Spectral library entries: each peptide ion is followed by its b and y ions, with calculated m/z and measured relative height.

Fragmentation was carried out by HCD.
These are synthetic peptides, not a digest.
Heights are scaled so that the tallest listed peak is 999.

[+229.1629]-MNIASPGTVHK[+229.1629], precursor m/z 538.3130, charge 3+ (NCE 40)
• 257.171,"609" [y2 2+]
• 306.705,"80" [y3 2+]
• 361.211,"120" [b1]
• 376.276,"999" [y1]
• 385.740,"40" [y5 2+]
• 434.266,"100" [y6 2+]
• 475.254,"579" [b2]
• 513.335,"919" [y2]
• 588.338,"480" [b3]
• 612.403,"150" [y3]
• 659.375,"539" [b4]
• 713.451,"60" [y4]
• 746.407,"579" [b5]
• 770.472,"100" [y5]
• 867.525,"150" [y6]
• 900.481,"110" [b7]
• 1001.529,"130" [b8]

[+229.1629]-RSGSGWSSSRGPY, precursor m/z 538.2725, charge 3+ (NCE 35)
• 182.081,"36" [y1]
• 193.639,"95" [b1 2+]
• 237.155,"71" [b2 2+]
• 265.666,"36" [b3 2+]
• 279.134,"500" [y2]
• 309.182,"83" [b4 2+]
• 333.664,"36" [y6 2+]
• 336.155,"214" [y3]
• 337.693,"238" [b5 2+]
• 377.180,"48" [y7 2+]
• 430.732,"214" [b6 2+]
• 470.220,"24" [y8 2+]
• 474.248,"262" [b7 2+]
• 492.257,"59" [y4]
• 517.764,"214" [b8 2+]
• 561.281,"238" [b9 2+]
• 579.289,"262" [y5]
• 639.331,"143" [b10 2+]
• 666.321,"535" [y6]
• 667.842,"36" [b11 2+]
• 674.378,"107" [b5]
• 753.353,"999" [y7]
• 860.458,"24" [b6]
• 939.432,"95" [y8]
• 996.453,"59" [y9]
• 1140.507,"36" [y11]

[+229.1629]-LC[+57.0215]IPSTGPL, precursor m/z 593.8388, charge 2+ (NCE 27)
• 229.155,"999" [y2]
• 286.176,"240" [y3]
• 387.224,"80" [y4]
• 503.285,"140" [b2]
• 571.309,"170" [y6]
• 616.369,"549" [b3]
• 800.454,"160" [b5]
• 901.501,"210" [b6]
• 958.523,"539" [b7]

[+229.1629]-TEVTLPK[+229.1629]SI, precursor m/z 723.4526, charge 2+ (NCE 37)
• 132.102,"20" [y1]
• 331.218,"230" [b1]
• 460.260,"500" [b2]
• 559.329,"300" [b3]
• 576.392,"40" [y3]
• 614.389,"200" [b7 2+]
• 657.905,"110" [b8 2+]
• 660.377,"490" [b4]
• 673.445,"999" [y4]
• 773.461,"380" [b5]
• 786.529,"120" [y5]
• 870.513,"10" [b6]
• 887.576,"140" [y6]
• 986.645,"70" [y7]
• 1115.687,"50" [y8]

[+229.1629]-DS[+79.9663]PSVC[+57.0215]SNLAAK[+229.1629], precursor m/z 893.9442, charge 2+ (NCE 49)
• 345.197,"999" [b1]
• 376.276,"340" [y1]
• 447.313,"190" [y2]
• 518.350,"130" [y3]
• 631.434,"50" [y4]

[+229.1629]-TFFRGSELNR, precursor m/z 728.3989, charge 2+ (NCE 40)
• 175.119,"999" [y1]
• 289.162,"90" [y2]
• 331.218,"270" [b1]
• 402.246,"230" [y3]
• 478.286,"230" [b2]
• 489.759,"30" [y8 2+]
• 527.780,"160" [b7 2+]
• 531.289,"30" [y4]
• 563.294,"50" [y9 2+]
• 584.322,"40" [b8 2+]
• 618.321,"40" [y5]
• 625.355,"150" [b3]
• 641.343,"100" [b9 2+]
• 675.342,"270" [y6]
• 781.456,"60" [b4]
• 1054.552,"100" [b7]
• 1167.636,"60" [b8]
• 1281.679,"300" [b9]

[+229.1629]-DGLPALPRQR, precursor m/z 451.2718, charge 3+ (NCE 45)
• 175.119,"280" [y1]
• 278.669,"50" [y4 2+]
• 303.178,"100" [y2]
• 335.211,"10" [y5 2+]
• 345.197,"230" [b1]
• 370.730,"10" [y6 2+]
• 402.219,"679" [b2]
• 419.256,"100" [y7 2+]
• 504.309,"20" [y9 2+]
• 515.303,"999" [b3]
• 556.331,"70" [y4]
• 612.355,"130" [b4]
• 669.415,"10" [y5]
• 683.393,"140" [b5]
• 740.453,"20" [y6]
• 796.477,"40" [b6]
• 837.505,"50" [y7]

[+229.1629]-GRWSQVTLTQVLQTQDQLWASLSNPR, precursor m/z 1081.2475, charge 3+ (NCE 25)
• 744.400,"999" [y7]
• 799.964,"999" [b12 2+]
• 863.994,"999" [b13 2+]
• 930.479,"999" [y8]
• 1036.060,"999" [b16 2+]
• 1156.632,"999" [b18 2+]

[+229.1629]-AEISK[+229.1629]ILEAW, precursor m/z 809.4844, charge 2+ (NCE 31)
• 205.097,"20" [y1]
• 276.134,"20" [y2]
• 301.207,"60" [b1]
• 430.250,"110" [b2]
• 494.316,"120" [b5 2+]
• 543.334,"70" [b3]
• 550.858,"230" [b6 2+]
• 607.400,"360" [b7 2+]
• 630.366,"30" [b4]
• 671.921,"999" [b8 2+]
• 707.440,"679" [b9 2+]
• 987.624,"20" [b5]
• 988.603,"20" [y6]
• 1075.635,"60" [y7]
• 1100.708,"20" [b6]
• 1188.719,"70" [y8]
• 1213.792,"20" [b7]
• 1317.762,"50" [y9]
• 1342.835,"10" [b8]

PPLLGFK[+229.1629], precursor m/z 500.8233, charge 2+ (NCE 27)
• 195.113,"70" [b2]
• 308.197,"210" [b3]
• 347.228,"20" [y4 2+]
• 376.276,"160" [y1]
• 403.771,"40" [y5 2+]
• 421.281,"260" [b4]
• 452.297,"999" [y6 2+]
• 478.302,"40" [b5]
• 523.344,"150" [y2]
• 580.366,"819" [y3]
• 625.371,"40" [b6]
• 693.450,"470" [y4]
• 806.534,"190" [y5]
• 903.586,"140" [y6]

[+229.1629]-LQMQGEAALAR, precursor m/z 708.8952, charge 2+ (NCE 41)
• 175.119,"999" [y1]
• 246.156,"140" [y2]
• 343.254,"629" [b1]
• 359.240,"80" [y3]
• 430.277,"110" [y4]
• 471.313,"809" [b2]
• 501.314,"490" [y5]
• 602.353,"390" [b3]
• 630.357,"50" [y6]
• 687.378,"210" [y7]
• 730.412,"340" [b4]
• 787.433,"320" [b5]
• 815.437,"150" [y8]
• 916.476,"519" [b6]
• 946.477,"240" [y9]
• 987.513,"420" [b7]
• 1058.550,"300" [b8]
• 1074.536,"260" [y10]
• 1171.634,"40" [b9]

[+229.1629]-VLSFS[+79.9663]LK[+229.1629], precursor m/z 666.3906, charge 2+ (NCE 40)
• 329.239,"999" [b1]
• 376.276,"549" [y1]
• 442.323,"509" [b2]
• 489.360,"360" [y2]
• 529.355,"340" [b3]
• 676.423,"140" [b4]

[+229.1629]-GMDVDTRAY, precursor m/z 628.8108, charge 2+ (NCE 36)
• 182.081,"70" [y1]
• 253.118,"30" [y2]
• 287.192,"50" [b1]
• 409.219,"20" [y3]
• 418.232,"60" [b2]
• 502.755,"80" [b7 2+]
• 510.267,"999" [y4]
• 533.259,"410" [b3]
• 625.294,"20" [y5]
• 632.328,"120" [b4]
• 724.362,"170" [y6]
• 747.354,"899" [b5]
• 839.389,"20" [y7]
• 848.402,"50" [b6]
• 970.430,"20" [y8]

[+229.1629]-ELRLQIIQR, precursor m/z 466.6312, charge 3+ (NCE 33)
• 175.119,"999" [y1]
• 303.178,"110" [y2]
• 314.703,"210" [b3 2+]
• 359.213,"420" [b1]
• 416.262,"280" [y3]
• 435.274,"250" [b5 2+]
• 472.297,"120" [b2]
• 491.816,"370" [b6 2+]
• 520.340,"779" [y8 2+]
• 529.346,"290" [y4]
• 548.358,"410" [b7 2+]
• 612.387,"879" [b8 2+]
• 657.404,"160" [y5]
• 770.488,"150" [y6]
• 982.625,"20" [b6]